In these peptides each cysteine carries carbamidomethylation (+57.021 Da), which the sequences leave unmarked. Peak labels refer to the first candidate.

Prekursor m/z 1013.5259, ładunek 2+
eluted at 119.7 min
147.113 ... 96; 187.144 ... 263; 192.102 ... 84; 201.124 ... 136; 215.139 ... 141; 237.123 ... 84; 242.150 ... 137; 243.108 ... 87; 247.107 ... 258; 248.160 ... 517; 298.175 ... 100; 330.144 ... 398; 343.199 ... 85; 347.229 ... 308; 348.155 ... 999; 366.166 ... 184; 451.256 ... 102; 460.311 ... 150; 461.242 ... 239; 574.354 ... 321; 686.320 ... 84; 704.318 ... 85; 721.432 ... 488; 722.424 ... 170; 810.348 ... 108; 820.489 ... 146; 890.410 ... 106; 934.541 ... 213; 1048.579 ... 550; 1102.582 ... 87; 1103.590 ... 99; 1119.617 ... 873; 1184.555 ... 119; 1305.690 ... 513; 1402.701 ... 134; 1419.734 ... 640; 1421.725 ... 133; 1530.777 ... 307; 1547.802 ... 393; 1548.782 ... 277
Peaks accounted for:
mz,ion
147.113,y1
248.160,y2
347.229,y3
460.311,y4
574.354,y5
721.432,y6
820.489,y7
934.541,y8
1048.579,y9
1119.617,y10
1305.690,y11
1419.734,y12
1547.802,y13
366.166,b3
1102.582,y10-NH3
1402.701,y12-NH3
1530.777,y13-NH3
247.107,b2-H2O
348.155,b3-H2O
461.242,b4-H2O
704.318,b6-NH3
890.410,b7-NH3
237.123,a2
187.144,internal TI-CO
201.124,internal VT
215.139,internal TI
242.150,internal IQ
243.108,internal QN
343.199,internal TIQ
1103.590,y10-NH3 13C
First choice: YTTIQNWANNVFNLVTK
Reliability: 0.99
Calculated monoisotopic mass: 2025.0320 Da
Precursor mass error: +2.6 ppm
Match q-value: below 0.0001
Protein: FeS cluster formation protein (BATR1942_14250, A0ABM5M0W1)
Protein positions: 258-274
Stretches of unproven order: Y1-T3

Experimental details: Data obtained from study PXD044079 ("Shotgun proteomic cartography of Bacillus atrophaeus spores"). Species of origin: Bacillus atrophaeus ATCC 9372. Sample details: strain: ATCC 9372; material: spores; extract: SDS-PAGE single band, trypsin digest. Proteins were proteolysed with trypsin. Data were collected on Q Exactive HF.